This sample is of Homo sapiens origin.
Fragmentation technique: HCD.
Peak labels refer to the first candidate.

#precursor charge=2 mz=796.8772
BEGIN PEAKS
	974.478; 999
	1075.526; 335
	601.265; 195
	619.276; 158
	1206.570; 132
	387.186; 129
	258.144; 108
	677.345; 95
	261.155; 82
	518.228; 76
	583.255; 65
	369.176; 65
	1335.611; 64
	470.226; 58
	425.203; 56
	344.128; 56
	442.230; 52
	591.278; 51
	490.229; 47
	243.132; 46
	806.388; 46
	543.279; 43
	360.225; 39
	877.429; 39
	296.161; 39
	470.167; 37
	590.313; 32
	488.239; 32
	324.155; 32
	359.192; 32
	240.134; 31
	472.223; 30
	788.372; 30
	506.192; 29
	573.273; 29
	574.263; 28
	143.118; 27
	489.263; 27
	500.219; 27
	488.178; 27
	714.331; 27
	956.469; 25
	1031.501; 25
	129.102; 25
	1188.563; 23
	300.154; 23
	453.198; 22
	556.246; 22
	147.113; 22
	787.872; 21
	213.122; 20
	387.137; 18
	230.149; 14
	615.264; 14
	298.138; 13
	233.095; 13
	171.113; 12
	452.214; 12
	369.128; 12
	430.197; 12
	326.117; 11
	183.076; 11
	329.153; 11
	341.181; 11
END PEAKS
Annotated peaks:
- y1-H2O, 129.10
- internal GI-CO, 143.12
- y1, 147.11
- internal GI, 171.11
- a3, 230.15
- internal MT, 233.10
- b3-H2O, 240.13
- internal IE, 243.13
- b3, 258.14
- y2, 261.16
- internal PAE, 298.14
- internal GIE, 300.15
- a4, 359.19
- y3, 360.23
- b4-H2O, 369.18
- b4, 387.19
- y4, 489.26
- a5, 490.23
- b5-H2O, 500.22
- b5, 518.23
- y5, 590.31
- a6, 591.28
- b6-H2O, 601.27
- internal PAESTE, 615.26
- b6, 619.28
- y6, 677.35
- precursor-H2O++, 787.87
- precursor-H2O++ iso1, 788.37
- y7, 806.39
- y8, 877.43
- y9-H2O, 956.47
- y9, 974.48
- y10, 1075.53
- y11-H2O, 1188.56
- y11, 1206.57
- y12, 1335.61
Proposed sequence: SGIEMTPAESTEVNK
Certainty: confident